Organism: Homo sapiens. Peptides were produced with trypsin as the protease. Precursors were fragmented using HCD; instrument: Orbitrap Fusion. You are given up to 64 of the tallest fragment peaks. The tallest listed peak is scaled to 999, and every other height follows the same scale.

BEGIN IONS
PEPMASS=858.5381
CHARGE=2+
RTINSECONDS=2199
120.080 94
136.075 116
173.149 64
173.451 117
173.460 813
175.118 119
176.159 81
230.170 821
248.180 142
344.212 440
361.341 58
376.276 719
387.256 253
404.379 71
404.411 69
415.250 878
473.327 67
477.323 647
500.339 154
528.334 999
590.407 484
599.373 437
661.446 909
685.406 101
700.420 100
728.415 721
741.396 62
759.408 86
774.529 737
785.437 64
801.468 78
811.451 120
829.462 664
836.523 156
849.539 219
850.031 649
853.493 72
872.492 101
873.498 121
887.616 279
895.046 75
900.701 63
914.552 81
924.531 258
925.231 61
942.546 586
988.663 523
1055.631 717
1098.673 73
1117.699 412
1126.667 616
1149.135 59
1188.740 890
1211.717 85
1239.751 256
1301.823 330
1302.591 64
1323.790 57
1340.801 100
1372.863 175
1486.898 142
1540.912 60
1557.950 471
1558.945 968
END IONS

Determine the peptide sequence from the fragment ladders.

The 2+ precursor ion, m/z 858.5381, has neutral mass 1715.062 Da.

y series | from C-terminus | start H2O + H+ (19.018):
y1 376.276: +357.258 = K(+229.16)
y2 477.323: +101.047 = T
y3 590.407: +113.084 = L/I
y4 661.446: +71.039 = A
y5 774.529: +113.083 = L/I
y6 887.616: +113.087 = L/I
y7 988.663: +101.047 = T
y8 1117.699: +129.036 = E
y9 1188.740: +71.041 = A
y10 1301.823: +113.083 = L/I
y11 1372.863: +71.040 = A
Intact peptide (MH+) less the final y ion: 343.21 = N with the terminal +229.16

b series, N-terminal residue first, counted from a proton (1.007):
b1 344.212: +343.205 = N with the terminal +229.16
b2 415.250: +71.038 = A
b3 528.334: +113.084 = L/I
b4 599.373: +71.039 = A
b5 728.415: +129.042 = E
b6 829.462: +101.047 = T
b7 942.546: +113.084 = L/I
b8 1055.631: +113.085 = L/I
b9 1126.667: +71.036 = A
b10 1239.751: +113.084 = L/I
b11 1340.801: +101.050 = T
Spacing between the final b ion and MH+ minus water: 357.26 = K(+229.16)

Matched peptide: (+229.16)-NAIAETIIALTK(+229.16). Calculated mass: 1715.060 Da. The mass differences alone cannot distinguish L from I.

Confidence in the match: almost certain, 99%
Interpreted peaks: y1 at 376.276 | y2 at 477.323 | y3 at 590.407 | y4 at 661.446 | y5 at 774.529 | y6 at 887.616 | y7 at 988.663 | y8 at 1117.699 | y9 at 1188.740 | y10 at 1301.823 | y11 at 1372.863 | b1 at 344.212 | b2 at 415.250 | b3 at 528.334 | b4 at 599.373 | b5 at 728.415 | b6 at 829.462 | b7 at 942.546 | b8 at 1055.631 | b9 at 1126.667 | b10 at 1239.751 | b11 at 1340.801 | b6-H2O at 811.451 | b7-H2O at 924.531 | a2 at 387.256 | a3 at 500.339 | a5 at 700.420 | a6 at 801.468 | a7 at 914.552 | a9 at 1098.673 | p-H2O++ at 849.539 | p-NH3++ at 850.031 | intact tag at 230.170